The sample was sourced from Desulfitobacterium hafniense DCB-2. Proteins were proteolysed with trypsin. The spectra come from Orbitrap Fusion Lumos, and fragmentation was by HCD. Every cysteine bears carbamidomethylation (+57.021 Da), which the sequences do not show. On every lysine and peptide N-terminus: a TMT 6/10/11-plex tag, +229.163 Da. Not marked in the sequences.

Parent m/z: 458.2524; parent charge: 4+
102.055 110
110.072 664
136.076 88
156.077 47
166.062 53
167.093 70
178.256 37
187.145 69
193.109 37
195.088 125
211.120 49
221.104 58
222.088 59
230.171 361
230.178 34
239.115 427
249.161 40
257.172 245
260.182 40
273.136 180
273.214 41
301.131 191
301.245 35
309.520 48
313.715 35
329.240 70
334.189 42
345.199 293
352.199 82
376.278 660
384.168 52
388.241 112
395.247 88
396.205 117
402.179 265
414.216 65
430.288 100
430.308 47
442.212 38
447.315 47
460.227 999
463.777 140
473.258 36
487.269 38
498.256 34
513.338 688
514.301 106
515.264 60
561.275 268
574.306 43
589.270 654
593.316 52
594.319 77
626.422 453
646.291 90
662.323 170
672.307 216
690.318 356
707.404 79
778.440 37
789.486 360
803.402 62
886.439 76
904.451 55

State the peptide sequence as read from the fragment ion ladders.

The precursor is at m/z 458.2524, its charge is 4+, and its neutral mass is 1828.980 Da.

From a start of water plus a proton (19.018), the y ions read from the C-terminal end:
y1 376.278: +357.260 = K(+229.16)
y2 513.338: +137.060 = H
y3 626.422: +113.084 = L/I
y4 789.486: +163.064 = Y
The last y ion falls 1040.50 short of MH+, which corresponds to a gap, left open

From a start of one proton (1.007), the b ions read from the N-terminal end:
b1 345.199: +344.192 = D with the terminal +229.16
b2 460.227: +115.028 = D
b3 589.270: +129.043 = E
b4 690.318: +101.048 = T
b5 803.402: +113.084 = L/I
b6 904.451: +101.049 = T

From b 904.451, y 789.486 and the neutral mass: 137.06 = H

DDETLTHYLHK matches; calculated mass 1828.973 Da. Telling L from I takes more than these masses.

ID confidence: 0.99
Explained peaks:
376.278,y1
513.338,y2
257.172,y2++
626.422,y3
313.715,y3++
789.486,y4
395.247,y4++
463.777,y5++
309.520,y5+++
514.301,y6++
345.199,b1
460.227,b2
589.270,b3
690.318,b4
803.402,b5
904.451,b6
442.212,b2-H2O
672.307,b4-H2O
886.439,b6-H2O
561.275,a3
662.323,a4
211.120,TH-CO internal
221.104,TH-H2O internal
239.115,TH internal
273.136,HY-CO internal
301.131,HY internal
334.189,LTH-H2O internal
352.199,LTH internal
384.168,THY-H2O internal
402.179,THY internal
414.216,HYL internal
515.264,LTHY internal
102.055,Imm-E
110.072,Imm-H
136.076,Imm-Y
230.171,tag ion